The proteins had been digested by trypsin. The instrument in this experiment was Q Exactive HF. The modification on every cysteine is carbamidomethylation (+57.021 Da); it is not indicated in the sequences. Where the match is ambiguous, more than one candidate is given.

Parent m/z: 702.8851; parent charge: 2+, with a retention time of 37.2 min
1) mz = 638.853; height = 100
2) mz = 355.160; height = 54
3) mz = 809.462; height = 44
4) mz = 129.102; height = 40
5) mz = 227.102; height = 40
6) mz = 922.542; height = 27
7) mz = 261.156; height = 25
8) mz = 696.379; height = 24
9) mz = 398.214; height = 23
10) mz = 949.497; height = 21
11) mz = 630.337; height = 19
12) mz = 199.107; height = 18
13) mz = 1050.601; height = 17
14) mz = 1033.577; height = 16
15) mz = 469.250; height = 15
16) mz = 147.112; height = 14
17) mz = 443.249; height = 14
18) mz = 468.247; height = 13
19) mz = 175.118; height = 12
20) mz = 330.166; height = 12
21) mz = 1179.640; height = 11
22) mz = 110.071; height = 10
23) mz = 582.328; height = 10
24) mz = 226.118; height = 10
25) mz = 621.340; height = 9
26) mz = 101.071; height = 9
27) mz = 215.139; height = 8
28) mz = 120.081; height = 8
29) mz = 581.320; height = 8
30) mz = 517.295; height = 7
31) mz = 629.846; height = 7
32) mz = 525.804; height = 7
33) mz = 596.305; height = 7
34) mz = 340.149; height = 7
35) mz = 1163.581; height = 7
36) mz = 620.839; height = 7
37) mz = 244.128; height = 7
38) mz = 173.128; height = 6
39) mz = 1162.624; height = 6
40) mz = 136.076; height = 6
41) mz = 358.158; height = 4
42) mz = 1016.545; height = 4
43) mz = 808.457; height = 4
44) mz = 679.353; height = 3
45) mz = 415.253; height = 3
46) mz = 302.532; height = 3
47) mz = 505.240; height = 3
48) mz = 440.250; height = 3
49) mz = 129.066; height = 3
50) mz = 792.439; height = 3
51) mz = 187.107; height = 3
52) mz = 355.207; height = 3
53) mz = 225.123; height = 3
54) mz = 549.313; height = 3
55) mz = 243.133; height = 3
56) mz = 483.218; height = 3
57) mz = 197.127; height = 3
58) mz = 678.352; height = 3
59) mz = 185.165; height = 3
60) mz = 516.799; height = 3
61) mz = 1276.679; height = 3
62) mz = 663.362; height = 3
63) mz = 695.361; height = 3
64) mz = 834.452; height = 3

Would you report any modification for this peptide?
The answer is no.

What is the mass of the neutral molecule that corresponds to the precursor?
1403.756 Da, obtained as 2 × (m/z − 1.00728).

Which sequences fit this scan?
GAPEQILNLAHNK
Confidence in the match: almost certain

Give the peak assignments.
101.07 = a2+; 110.07 = immonium H; 129.07 = b2+; 129.10 = y1-H2O+; 147.11 = y1+; 199.11 = PE-CO internal; 226.12 = b3+; 227.10 = PE internal; 244.13 = y2-NH3+; 261.16 = y2+; 355.16 = b4+; 398.21 = y3+; 468.25 = PEQI internal; 469.25 = y4+; 483.22 = b5+; 517.30 = y9-NH3++; 525.80 = y9++; 581.32 = y10-H2O++; 582.33 = y5+; 596.31 = b6+; 629.85 = y11-H2O++; 630.34 = y11-NH3++; 638.85 = y11++; 679.35 = y6-NH3+; 696.38 = y6+; 792.44 = y7-NH3+; 809.46 = y7+; 922.54 = y8+; 1033.58 = y9-NH3+; 1050.60 = y9+; 1162.62 = y10-NH3+; 1179.64 = y10+

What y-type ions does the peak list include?
y1, y2, y3, y4, y5, y6, y7, y8, y9, y10 and y11.

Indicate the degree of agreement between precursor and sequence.
The expected m/z is 702.8833, making the error +2.5 ppm.